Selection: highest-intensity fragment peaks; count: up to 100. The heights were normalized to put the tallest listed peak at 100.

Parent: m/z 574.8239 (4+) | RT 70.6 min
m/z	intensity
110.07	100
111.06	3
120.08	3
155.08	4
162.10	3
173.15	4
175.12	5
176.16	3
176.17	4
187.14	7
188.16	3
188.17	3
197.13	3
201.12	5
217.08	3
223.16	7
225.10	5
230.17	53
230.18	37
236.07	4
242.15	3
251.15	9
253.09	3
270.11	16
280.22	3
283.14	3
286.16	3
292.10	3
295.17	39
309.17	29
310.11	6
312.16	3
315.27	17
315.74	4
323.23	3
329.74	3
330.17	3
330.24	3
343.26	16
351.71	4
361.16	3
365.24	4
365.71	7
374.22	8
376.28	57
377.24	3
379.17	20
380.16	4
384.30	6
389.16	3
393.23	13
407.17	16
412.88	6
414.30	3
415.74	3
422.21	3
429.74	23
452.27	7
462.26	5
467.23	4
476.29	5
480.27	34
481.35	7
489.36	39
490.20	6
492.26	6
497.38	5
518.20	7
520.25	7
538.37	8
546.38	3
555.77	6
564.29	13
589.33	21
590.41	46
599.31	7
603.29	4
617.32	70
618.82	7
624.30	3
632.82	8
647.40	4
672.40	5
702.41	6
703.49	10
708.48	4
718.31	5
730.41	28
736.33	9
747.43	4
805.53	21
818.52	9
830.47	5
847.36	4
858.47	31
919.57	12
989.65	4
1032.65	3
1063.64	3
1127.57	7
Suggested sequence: [TMT6plex]-YSHLQPGDHLTDITLK[TMT6plex], firm, 99%
Theoretical neutral mass: 2295.2629 Da
Source protein: Lysine--tRNA ligase (KARS1, Q15046)
Residues: 112-127
Protein's organism: Homo sapiens
Observed mass: 2295.266 Da
Residues the ladder does not order: P6-D8
Marked peaks: y1 = 376.28, y2 = 489.36, y3 = 590.41, y4 = 703.49, y5 = 818.52, y6 = 919.57, y7 = 1032.65, b1 = 393.23, b2 = 480.27, b3 = 617.32, b3++ = 309.17, b4 = 730.41, b4++ = 365.71, b5 = 858.47, b5++ = 429.74, b8 = 1127.57, b8++ = 564.29, b9++ = 632.82, b9+++ = 422.21, b2-H2O = 462.26, b3-H2O = 599.31, b8-NH3++ = 555.77, b9-NH3++ = 624.30, a1 = 365.24, a2 = 452.27, a3 = 589.33, a4 = 702.41, a5 = 830.47, internal-PG = 155.08, internal-TD = 217.08, internal-HL-CO = 223.16, internal-SH = 225.10, internal-LQ = 242.15, internal-HL = 251.15, internal-DH = 253.09, internal-PGD = 270.11, internal-QPG = 283.14, internal-GDH = 310.11, internal-LTD-H2O = 312.16, internal-LTD = 330.17, internal-PGDH = 407.17, internal-DHLT = 467.23, internal-PGDHL = 520.25, H immonium = 110.07, intact tag = 230.17

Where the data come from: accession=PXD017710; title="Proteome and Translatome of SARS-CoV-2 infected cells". Sample organism: Homo sapiens. The sample was digested using trypsin. Measured on Q Exactive HF (HCD).